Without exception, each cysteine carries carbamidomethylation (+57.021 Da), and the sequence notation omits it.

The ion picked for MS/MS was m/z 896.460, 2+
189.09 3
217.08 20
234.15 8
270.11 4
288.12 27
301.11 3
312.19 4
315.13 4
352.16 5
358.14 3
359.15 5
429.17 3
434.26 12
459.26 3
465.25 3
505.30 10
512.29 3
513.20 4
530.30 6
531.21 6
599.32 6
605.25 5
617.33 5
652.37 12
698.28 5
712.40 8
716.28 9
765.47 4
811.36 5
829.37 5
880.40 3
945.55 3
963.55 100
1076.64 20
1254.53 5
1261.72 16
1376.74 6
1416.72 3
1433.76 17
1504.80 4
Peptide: TDAAGDGQIPTLFASISK, 99%
Modified residues: none | Elemental formula: C78H126N20O28 | Theoretical neutral mass: 1790.9050 Da | Cleavages seen: 11 of 17 | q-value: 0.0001 | Protein match: Hydroxysteroid dehydrogenase-like protein 2 (LOC113494723, A0A7E5VL99) | Protein positions: 290-307 | Species: Trichoplusia ni | Order taken from the database: T1-D2, G7-Q8, P10-L12, S15-I16, S17-K18
Peaks accounted for:
- y9, 963.55
- b3, 288.12
- b2, 217.08
- y10, 1076.64
- y14, 1433.76
- y12, 1261.72
- y6, 652.37
- y4, 434.26
- y5, 505.30
- b8, 716.28
- y2, 234.15
- y13, 1376.74
- int. PTLFA, 530.30
- b6, 531.21
- b8-H2O, 698.28
- b9-H2O, 811.36
- int. PTLFAS, 617.33
- b4, 359.15
- b9, 829.37
- int. DAAG, 315.13
- y15, 1504.80
- int. IPT, 312.19
- b6-H2O, 513.20
- b3-H2O, 270.11
- int. PTLF, 459.26
- y9-H2O, 945.55
- a2, 189.09
- int. DGQ, 301.11
- int. GDGQ, 358.14

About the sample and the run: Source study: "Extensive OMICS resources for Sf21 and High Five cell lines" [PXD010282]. Organisms in this study: Spodoptera frugiperda and Trichoplusia ni. Conditions of this sample: strain: High Five; material: cells; extract: tryptic peptides, high pH reversed-phase prefractionated; method: MaxQuant Andromeda peak list, HCD FTMS. Proteins were cut into peptides with trypsin. Fragment peaks have been charge-reduced to 1+ wherever their charge could be determined.